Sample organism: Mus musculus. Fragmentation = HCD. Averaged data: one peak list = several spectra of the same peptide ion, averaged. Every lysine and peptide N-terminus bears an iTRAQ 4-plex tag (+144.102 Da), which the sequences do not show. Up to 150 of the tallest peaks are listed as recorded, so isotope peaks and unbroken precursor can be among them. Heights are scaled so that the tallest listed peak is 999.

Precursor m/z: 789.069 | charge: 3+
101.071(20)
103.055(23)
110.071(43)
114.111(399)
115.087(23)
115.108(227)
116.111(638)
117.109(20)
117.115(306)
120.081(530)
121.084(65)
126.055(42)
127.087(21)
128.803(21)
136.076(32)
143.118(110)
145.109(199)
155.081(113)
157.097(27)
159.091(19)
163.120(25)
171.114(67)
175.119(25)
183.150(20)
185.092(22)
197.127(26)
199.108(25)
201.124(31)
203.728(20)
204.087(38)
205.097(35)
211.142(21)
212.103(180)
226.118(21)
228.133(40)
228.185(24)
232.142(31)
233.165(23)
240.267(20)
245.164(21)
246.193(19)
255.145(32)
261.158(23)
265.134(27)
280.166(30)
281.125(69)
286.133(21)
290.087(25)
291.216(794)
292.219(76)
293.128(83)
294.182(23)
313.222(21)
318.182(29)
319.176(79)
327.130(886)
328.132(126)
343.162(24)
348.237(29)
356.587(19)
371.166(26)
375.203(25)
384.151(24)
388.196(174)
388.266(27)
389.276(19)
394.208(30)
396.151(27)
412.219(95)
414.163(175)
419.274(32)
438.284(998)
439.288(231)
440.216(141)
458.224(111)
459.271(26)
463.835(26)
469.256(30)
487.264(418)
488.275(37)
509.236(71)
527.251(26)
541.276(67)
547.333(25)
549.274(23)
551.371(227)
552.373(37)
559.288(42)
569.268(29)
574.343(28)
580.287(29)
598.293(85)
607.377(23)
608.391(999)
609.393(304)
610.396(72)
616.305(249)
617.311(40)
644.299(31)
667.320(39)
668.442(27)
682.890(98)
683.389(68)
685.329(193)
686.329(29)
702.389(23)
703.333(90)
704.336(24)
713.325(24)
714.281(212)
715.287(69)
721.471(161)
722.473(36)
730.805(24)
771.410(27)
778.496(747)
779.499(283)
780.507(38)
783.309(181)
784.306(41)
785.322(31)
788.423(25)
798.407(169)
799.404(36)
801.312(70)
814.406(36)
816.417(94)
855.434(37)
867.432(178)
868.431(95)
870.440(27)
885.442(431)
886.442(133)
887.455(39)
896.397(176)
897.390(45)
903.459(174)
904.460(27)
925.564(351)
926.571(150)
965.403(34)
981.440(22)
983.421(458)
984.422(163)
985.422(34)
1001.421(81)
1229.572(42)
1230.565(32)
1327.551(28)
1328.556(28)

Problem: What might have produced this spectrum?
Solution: SSS(+79.97)VESLSPGGDLFGLGIFK, probable

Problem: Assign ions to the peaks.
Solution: 291.216: y1, 438.284: y2, 551.371: y3, 608.391: y4, 721.471: y5, 778.496: y6, 925.564: y7, 682.890: y12 2+, 232.142: b1, 319.176: b2, 714.281: b5, 801.312: b6, 1001.421: b8, 1327.551: b12, 388.196: b3-H3PO4, 487.264: b4-H3PO4, 616.305: b5-H3PO4, 703.333: b6-H3PO4, 783.309: b6-H2O, 816.417: b7-H3PO4, 896.397: b7-H2O, 903.459: b8-H3PO4, 983.421: b8-H2O, 1229.572: b12-H3PO4, 127.087: internal PG-CO, 143.118: internal GL-CO, 155.081: internal PG, 157.097: internal SP-CO, 171.114: internal GL, 185.092: internal SP, 201.124: internal SL, 205.097: internal FG, 212.103: internal PGG, 228.133: internal GLG, 233.165: internal LF-CO, 261.158: internal LF, 318.182: internal LFG, 327.130: internal PGGD, 343.162: internal GGDL, 375.203: internal FGLG, 440.216: internal PGGDL, 120.081: imm F, 145.109: tag ion, 114.111: tag reporter, 115.108: tag reporter, 116.111: tag reporter, 117.109: tag reporter, 117.115: tag reporter, 121.084: imm F M+1, 292.219: y1 M+1, 328.132: internal PGGD M+1, 439.288: y2 M+1, 488.275: b4-H3PO4 M+1, 552.373: y3 M+1, 609.393: y4 M+1, 610.396: y4 M+2, 617.311: b5-H3PO4 M+1, 683.389: y12 2+ M+1, 704.336: b6-H3PO4 M+1, 715.287: b5 M+1, 722.473: y5 M+1, 779.499: y6 M+1, 780.507: y6 M+2, 784.306: b6-H2O M+1, 785.322: b6-H2O M+2, 897.390: b7-H2O M+1, 904.460: b8-H3PO4 M+1, 926.571: y7 M+1, 984.422: b8-H2O M+1, 985.422: b8-H2O M+2, 1230.565: b12-H3PO4 M+1, 1328.556: b12 M+1

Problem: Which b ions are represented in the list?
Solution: b1, b2, b5, b6, b8 and b12.

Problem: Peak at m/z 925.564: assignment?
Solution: The ion y7 gives the peak at m/z 925.564; it corresponds to the last 7 residues (FGLGIFK), charge 1+.

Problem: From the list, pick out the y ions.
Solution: y1, y2, y3, y4, y5, y6, y7 and y12.